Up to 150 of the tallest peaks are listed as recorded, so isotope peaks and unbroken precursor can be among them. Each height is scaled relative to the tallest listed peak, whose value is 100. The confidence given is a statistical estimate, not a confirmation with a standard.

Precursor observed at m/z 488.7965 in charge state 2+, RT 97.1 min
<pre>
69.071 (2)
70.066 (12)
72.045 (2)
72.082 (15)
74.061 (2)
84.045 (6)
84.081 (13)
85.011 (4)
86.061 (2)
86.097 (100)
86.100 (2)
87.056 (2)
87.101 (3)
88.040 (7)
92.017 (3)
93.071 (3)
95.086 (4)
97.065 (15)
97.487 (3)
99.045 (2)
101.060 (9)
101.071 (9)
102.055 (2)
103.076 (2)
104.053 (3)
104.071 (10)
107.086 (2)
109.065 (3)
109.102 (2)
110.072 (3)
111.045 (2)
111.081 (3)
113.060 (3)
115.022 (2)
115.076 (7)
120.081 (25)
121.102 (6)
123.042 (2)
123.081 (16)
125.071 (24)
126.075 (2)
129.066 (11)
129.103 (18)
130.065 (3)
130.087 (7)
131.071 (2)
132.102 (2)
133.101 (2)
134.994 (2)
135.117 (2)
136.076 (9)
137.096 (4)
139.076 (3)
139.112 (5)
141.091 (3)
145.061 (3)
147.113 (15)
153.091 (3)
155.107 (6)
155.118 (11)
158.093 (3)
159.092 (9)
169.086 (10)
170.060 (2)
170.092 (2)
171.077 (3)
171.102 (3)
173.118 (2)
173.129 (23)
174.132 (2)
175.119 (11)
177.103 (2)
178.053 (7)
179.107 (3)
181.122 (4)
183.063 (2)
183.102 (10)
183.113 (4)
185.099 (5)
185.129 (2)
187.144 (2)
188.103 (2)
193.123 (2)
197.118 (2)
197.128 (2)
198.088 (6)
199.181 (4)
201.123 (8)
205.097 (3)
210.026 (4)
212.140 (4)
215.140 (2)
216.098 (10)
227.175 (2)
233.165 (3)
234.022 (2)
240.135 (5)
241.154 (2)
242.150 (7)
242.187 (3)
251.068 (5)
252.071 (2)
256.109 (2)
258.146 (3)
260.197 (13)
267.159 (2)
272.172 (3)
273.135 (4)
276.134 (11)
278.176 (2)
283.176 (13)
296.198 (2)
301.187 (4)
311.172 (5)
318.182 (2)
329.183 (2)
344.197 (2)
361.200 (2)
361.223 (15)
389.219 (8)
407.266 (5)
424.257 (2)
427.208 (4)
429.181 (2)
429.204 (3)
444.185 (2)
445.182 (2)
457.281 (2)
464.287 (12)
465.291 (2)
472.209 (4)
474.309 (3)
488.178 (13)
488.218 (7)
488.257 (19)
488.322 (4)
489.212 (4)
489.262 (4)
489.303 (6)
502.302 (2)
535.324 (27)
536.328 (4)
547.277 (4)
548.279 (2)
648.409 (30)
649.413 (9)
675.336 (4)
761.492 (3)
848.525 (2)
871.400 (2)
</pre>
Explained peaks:
84.081	imm. K-NH3
86.097	imm. L/I
87.101	imm. L/I isotope
101.071	a2
120.081	imm. F
129.066	b2
129.103	y1-H2O
130.087	y1-NH3
147.113	y1
188.103	a3
198.088	b3-H2O
216.098	b3
240.135	GSI-H2O internal
242.150	LAG internal
242.187	y2-H2O
258.146	GSI internal
260.197	y2
276.134	AGF internal
301.187	a4
311.172	b4-H2O
318.182	GFL internal
329.183	b4
389.219	LAGF internal
407.266	y3
424.257	b5-H2O
464.287	y4
465.291	y4 isotope
535.324	y5
536.328	y5 isotope
648.409	y6
649.413	y6 isotope
761.492	y7
848.525	y8
Ranking:
#1 AGSILAGFLK [99%]
Monoisotopic mass: 975.5753 Da | Precursor error: +3.2 ppm | Bond coverage: 8 of 9 | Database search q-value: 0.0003 | Observed mass: 975.578 Da

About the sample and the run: Sample conditions: organism: Montipora capitata; material: coral tissue and skeletal matrix. Cleavage enzyme: trypsin. The measurements used Q Exactive as the mass spectrometer and HCD for fragmentation.